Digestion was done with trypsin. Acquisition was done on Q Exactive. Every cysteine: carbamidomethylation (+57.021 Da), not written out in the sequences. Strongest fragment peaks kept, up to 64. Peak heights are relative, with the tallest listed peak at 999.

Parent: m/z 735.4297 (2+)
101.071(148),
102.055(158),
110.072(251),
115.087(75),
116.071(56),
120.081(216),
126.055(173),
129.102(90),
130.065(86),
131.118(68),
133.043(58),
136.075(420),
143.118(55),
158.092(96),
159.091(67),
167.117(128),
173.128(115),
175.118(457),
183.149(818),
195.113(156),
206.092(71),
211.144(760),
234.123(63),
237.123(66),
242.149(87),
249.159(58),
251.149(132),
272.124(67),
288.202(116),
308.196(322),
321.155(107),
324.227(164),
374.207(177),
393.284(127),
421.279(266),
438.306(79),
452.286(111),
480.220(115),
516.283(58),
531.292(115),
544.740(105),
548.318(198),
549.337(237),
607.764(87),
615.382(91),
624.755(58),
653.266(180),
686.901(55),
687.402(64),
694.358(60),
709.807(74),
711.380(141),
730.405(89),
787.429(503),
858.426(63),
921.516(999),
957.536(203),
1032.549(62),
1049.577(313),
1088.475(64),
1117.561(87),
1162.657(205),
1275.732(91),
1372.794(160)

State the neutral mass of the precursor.
(m/z − 1.00728) × 2 = 1468.845 Da.

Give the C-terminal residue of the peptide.
Arginine (R)

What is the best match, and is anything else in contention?
PPLLQPIYPLYR
ID confidence: 0.99

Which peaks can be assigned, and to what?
{"921.516": "y7", "183.149": "int. PL-CO", "211.144": "int. PL", "175.118": "y1", "136.075": "immonium Y", "308.196": "b3", "1049.577": "y8", "421.279": "b4", "549.337": "b5", "1162.657": "y9", "548.318": "y4", "374.207": "int. PIY", "324.227": "int. PLL", "1372.794": "y11", "195.113": "b2", "101.071": "immonium Q", "711.380": "y5", "167.117": "a2", "393.284": "a4", "531.292": "y4-NH3", "452.286": "int. PLLQ", "321.155": "y2-NH3", "158.092": "y1-NH3", "1275.732": "y10", "242.149": "int. LQ", "687.402": "y11++ isotope", "1032.549": "y8-NH3", "694.358": "y5-NH3", "686.901": "y11++"}

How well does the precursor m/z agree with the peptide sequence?
The computed m/z is 735.4294; the error is therefore +0.4 ppm.

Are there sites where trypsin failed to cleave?
Zero.

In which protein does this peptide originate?
Bm220 (Bm220, A0A0K0J4W9), residues 2 to 13.